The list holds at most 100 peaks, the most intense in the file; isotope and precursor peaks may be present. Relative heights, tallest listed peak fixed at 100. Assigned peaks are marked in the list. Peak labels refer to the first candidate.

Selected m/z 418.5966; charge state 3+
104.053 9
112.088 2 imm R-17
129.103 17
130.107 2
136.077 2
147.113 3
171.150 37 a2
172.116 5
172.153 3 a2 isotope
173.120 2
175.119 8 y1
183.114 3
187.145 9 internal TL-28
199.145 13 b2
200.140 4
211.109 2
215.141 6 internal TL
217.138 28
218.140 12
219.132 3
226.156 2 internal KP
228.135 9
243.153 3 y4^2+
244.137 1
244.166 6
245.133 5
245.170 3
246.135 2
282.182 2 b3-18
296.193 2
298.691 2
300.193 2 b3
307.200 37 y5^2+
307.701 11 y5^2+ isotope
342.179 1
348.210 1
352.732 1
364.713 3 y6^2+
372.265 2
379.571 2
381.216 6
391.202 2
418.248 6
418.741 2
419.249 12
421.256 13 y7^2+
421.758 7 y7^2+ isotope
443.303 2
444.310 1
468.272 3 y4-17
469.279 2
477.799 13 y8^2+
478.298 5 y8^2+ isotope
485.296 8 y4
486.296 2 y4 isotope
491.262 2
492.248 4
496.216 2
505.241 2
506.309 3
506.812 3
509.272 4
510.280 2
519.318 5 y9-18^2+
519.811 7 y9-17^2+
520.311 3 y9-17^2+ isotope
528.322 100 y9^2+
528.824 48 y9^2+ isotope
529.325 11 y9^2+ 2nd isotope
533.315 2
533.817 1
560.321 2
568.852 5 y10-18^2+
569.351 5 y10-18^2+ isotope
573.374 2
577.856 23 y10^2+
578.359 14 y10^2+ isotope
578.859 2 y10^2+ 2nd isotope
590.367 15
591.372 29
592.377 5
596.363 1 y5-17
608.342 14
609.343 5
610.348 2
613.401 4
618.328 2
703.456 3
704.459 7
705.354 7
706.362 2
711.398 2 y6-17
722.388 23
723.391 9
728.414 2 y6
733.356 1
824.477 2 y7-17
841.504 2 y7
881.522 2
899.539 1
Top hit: VVTLLDKPGRR
Match confidence: 99%
Intensity explained: 57% | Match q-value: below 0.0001 | From protein: Hypoxanthine phosphoribosyltransferase (DEACI_1625, A0A8S0WFE5) | Location: 124-134 | Species: Acididesulfobacillus acetoxydans | Order not fixed by the main ion series: P8-R10
Likely co-fragmented peptide: MIFAKPK, 2+, precursor 417.75. Ions: 147.113 = y1 | 244.166 = y2 | 245.133 = b2 | 372.265 = y3 | 443.303 = y4 | 590.367 = y5 | 703.456 = y6

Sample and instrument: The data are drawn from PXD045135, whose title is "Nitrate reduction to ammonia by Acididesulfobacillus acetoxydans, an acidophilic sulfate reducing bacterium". Origin (species): Acididesulfobacillus acetoxydans. Experimental condition: strain: DSM 29876; material: cells; medium: anoxic basal medium with glycerol and yeast extract; time: mid-exponential phase; treatment: sulfate as electron acceptor (20 mM sulfate). Proteins were subjected to digestion with trypsin. Instrument: Orbitrap Exploris 480; fragmentation: HCD.